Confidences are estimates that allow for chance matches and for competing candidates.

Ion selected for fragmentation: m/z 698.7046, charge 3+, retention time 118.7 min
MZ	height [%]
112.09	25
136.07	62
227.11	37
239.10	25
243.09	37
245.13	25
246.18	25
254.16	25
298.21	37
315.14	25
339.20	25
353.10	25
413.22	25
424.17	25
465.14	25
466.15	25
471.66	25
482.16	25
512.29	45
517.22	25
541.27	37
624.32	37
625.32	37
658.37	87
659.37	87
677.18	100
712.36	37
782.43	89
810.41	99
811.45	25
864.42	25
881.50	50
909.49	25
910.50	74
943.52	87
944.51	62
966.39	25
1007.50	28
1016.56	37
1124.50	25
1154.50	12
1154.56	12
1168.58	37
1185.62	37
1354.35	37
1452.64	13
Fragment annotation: 246.18 y2 | 658.37 y6 | 943.52 y9 | 1185.62 y12 | 624.32 b6 | 810.41 b8 | 909.49 b9 | 1168.58 y12-NH3 | 782.43 a8
Matches:
1. NRPQAGSVVNGAGEVPVSEVK (90%)
Molecular formula: C88H148N28O31
Theoretical neutral mass: 2093.0865 Da
Precursor mass error: +2.6 ppm
Measured neutral mass: 2093.092 Da

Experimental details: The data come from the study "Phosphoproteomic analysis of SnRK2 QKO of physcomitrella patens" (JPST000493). The digesting enzyme was trypsin. Mass spectrometer: TripleTOF 5600.